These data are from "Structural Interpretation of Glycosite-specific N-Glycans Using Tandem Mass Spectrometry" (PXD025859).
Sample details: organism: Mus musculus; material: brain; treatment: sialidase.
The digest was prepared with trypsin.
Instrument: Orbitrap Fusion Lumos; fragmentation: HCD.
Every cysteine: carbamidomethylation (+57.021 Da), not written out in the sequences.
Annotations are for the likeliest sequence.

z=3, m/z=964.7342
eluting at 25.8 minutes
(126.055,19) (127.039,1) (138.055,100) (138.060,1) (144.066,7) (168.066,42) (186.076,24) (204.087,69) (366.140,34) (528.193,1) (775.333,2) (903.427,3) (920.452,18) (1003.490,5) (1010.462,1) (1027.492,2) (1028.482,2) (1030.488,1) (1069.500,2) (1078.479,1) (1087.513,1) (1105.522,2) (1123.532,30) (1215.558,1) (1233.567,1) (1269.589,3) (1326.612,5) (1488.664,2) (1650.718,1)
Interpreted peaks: nothing assigned
Peptide candidates: not identified
Measured neutral mass: 2891.181 Da